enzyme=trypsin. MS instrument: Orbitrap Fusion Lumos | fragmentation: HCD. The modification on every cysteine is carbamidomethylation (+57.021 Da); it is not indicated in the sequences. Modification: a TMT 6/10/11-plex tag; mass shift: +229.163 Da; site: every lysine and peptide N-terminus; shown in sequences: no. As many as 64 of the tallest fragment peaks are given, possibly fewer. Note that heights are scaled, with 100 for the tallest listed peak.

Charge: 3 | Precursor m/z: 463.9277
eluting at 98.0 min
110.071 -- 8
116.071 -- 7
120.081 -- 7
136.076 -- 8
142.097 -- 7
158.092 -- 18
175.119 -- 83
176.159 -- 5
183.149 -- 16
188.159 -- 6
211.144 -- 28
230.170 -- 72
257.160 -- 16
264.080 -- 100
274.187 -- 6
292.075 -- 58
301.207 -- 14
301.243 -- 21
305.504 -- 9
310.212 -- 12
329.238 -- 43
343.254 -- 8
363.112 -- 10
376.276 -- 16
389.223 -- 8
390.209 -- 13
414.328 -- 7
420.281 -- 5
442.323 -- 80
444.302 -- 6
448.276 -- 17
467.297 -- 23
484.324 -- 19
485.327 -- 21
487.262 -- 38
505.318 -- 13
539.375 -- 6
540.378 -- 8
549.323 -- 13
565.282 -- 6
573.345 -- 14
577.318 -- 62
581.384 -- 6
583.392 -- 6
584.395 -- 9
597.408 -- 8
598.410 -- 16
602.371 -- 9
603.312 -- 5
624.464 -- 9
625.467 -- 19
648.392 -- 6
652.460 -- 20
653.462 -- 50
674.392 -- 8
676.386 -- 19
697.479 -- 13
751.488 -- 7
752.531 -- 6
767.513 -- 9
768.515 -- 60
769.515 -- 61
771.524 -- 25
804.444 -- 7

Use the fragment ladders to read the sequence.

Given a precursor m/z of 463.9277 and a charge of 3+, the neutral mass equals 1388.761 Da.

The y-ion series, read from the C-terminus, with a start of 19.018 (water plus a proton):
y1 175.119: +156.101 = R
y? 390.209: +215.090 = a gap (could be N + T, or Q + S, in either order)
y? 487.262: +97.053 = P
Final y -> MH+: 902.51 = residues left unassigned

Reading from the N-terminal end, the b series starts at a proton (1.007):
b1 301.207: +300.200 = A with the terminal +229.16
b2 448.276: +147.069 = F
b3 577.318: +129.042 = E
b4 676.386: +99.068 = V
b5 804.444: +128.058 = Q

Between the cleavages of b 804.444 and y 487.262, by the precursor mass: 99.07 = V

Reading, N- to C-terminus: AFEVQVP[gap 215.090]R (unresolved stretches are given as masses).

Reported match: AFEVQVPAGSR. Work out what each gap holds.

Gap 215.090 -> AGS (215.091)
Peptide mass: 1388.762 Da (calculated).

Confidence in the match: 99%
Peak labels: 175.119 is y1 +R; 390.209 is y4 +AGS; 487.262 is y5 +P; 301.207 is b1 +A; 448.276 is b2 +F; 577.318 is b3 +E; 676.386 is b4 +V; 804.444 is b5 +Q; 158.092 is y1-NH3; 420.281 is a2; 549.323 is a3; 648.392 is a4; 120.081 is imm(F); 230.170 is whole tag